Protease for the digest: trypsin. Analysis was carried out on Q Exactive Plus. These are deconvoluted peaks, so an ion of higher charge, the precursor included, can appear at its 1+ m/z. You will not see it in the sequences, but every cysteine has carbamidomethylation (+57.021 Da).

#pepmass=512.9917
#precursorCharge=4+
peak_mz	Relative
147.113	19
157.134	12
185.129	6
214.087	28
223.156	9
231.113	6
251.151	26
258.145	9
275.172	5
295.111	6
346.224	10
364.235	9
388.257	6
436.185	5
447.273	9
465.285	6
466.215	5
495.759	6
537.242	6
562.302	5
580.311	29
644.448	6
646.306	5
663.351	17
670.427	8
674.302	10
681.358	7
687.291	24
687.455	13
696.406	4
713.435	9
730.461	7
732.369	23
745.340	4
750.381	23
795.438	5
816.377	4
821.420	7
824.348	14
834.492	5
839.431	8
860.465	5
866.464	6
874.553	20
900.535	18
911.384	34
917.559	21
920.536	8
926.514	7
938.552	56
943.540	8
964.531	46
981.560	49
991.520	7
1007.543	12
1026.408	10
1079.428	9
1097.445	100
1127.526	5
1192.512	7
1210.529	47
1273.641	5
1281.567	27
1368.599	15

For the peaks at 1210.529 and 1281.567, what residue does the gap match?
The two peaks differ by 71.038; this matches alanine (A), residue mass 71.037.

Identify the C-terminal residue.
K = lysine.

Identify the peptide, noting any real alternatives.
{"HLLTDTSAIADSHHNCEK": "98%"}

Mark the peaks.
147.113 y1, 157.134 internal-AI-CO, 185.129 internal-AI, 223.156 a2, 251.151 b2, 258.145 y2-H2O, 346.224 b3-H2O, 364.235 b3, 436.185 y3, 447.273 b4-H2O, 465.285 b4, 562.302 b5-H2O, 580.311 b5, 663.351 b6-H2O, 681.358 b6, 687.291 y5, 750.381 b7-H2O, 821.420 b8-H2O, 824.348 y6, 839.431 b8, 911.384 y7, 1026.408 y8, 1079.428 y9-H2O, 1097.445 y9, 1192.512 y10-H2O, 1210.529 y10, 1281.567 y11, 1368.599 y12

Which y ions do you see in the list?
y1, y3, y5, y6, y7, y8, y9, y10, y11 and y12.

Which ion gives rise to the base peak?
m/z 1097.445 is labelled y9, which refers to the last 9 residues (ADSHHNCEK), charge 1+.